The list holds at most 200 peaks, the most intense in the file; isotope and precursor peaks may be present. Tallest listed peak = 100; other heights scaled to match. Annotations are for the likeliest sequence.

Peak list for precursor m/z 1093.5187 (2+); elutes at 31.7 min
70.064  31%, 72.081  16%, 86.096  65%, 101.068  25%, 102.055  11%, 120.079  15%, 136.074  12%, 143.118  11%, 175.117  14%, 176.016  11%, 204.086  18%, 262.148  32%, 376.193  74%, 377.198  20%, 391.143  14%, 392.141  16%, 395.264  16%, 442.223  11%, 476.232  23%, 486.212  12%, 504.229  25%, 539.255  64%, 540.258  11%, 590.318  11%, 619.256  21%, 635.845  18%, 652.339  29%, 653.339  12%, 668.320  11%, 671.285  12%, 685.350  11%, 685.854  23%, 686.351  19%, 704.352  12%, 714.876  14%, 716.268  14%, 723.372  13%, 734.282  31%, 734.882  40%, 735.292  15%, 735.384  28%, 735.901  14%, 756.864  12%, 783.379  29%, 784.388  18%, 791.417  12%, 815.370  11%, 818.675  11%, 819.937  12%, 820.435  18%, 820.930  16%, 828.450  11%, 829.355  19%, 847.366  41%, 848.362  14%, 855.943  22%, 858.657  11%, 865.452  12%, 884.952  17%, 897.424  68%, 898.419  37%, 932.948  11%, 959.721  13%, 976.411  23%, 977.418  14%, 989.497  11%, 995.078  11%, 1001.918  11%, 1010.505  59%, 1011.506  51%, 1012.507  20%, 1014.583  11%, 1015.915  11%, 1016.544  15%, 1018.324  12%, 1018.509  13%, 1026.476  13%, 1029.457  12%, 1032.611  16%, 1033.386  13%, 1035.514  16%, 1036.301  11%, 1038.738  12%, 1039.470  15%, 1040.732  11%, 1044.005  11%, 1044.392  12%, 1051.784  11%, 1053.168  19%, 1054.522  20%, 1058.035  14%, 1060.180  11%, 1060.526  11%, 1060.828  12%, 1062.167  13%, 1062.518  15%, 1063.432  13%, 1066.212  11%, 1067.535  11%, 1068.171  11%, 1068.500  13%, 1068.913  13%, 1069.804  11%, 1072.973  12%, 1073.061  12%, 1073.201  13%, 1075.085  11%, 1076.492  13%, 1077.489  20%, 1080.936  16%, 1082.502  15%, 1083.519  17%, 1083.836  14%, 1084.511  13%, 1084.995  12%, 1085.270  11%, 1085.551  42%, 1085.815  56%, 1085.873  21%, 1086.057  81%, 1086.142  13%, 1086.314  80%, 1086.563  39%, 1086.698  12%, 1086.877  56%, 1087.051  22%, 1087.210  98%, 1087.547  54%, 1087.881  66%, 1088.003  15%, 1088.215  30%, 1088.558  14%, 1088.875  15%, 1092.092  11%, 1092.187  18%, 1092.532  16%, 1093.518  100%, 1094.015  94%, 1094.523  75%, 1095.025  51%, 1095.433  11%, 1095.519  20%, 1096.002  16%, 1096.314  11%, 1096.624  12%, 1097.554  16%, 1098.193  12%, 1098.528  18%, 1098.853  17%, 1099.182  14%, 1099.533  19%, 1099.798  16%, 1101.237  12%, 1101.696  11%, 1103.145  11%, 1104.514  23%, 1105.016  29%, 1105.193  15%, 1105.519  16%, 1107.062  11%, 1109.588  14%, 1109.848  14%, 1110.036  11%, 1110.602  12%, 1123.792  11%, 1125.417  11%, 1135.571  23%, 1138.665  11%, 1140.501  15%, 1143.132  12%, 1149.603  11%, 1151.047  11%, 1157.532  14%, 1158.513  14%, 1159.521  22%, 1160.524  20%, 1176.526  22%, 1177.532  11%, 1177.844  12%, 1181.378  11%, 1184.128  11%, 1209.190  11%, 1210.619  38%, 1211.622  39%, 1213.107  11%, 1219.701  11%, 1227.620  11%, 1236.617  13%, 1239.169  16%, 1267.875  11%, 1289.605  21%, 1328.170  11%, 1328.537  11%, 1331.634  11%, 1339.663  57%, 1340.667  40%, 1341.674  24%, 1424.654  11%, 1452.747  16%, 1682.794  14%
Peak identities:
* 72.081 = immonium V
* 86.096 = immonium L/I
* 102.055 = immonium E
* 136.074 = immonium Y
* 175.117 = y1
* 262.148 = y2
* 376.193 = y3
* 377.198 = y3 13C
* 391.143 = b4
* 476.232 = a5
* 486.212 = b5-H2O
* 504.229 = b5
* 539.255 = y4
* 540.258 = y4 13C
* 619.256 = b6
* 652.339 = y5
* 653.339 = y5 13C
* 716.268 = b7-H2O
* 734.282 = b7
* 735.292 = b7 13C
* 783.379 = y6
* 784.388 = y6 13C
* 829.355 = b8-H2O
* 847.366 = b8
* 848.362 = b8 13C
* 897.424 = y7
* 976.411 = b9
* 977.418 = b9 13C
* 1010.505 = y8
* 1011.506 = y8 13C
* 1012.507 = y8 13C2
* 1084.995 = prec-NH3²⁺
* 1093.518 = prec²⁺
* 1094.015 = prec²⁺ 13C
* 1094.523 = prec²⁺ 13C2
* 1095.025 = prec²⁺ 13C3
* 1158.513 = b11-H2O
* 1176.526 = b11
* 1177.532 = b11 13C
* 1210.619 = y10
* 1211.622 = y10 13C
* 1289.605 = b12
* 1339.663 = y11
* 1340.667 = y11 13C
* 1341.674 = y11 13C2
* 1452.747 = y12
* 1682.794 = y14
Candidate: SSSEIDDIETVINMLYNSR, probability 0.99
Mods: none
Formula: C91H148N24O36S
Calculated monoisotopic mass: 2185.0209 Da
Error: +0.9 ppm
Bonds covered: 14 of 18
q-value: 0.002
Species: Equus caballus
Residues the ladder does not order: S1-E4, T10-V11

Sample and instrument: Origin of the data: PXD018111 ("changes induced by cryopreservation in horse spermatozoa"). Taxonomy: Equus caballus. Experimental condition: material: spermatozoa; method: UHPLC-Q-TOF MS/MS, positive mode. The peptides come from proteins digested with trypsin. Fragmentation type: CID.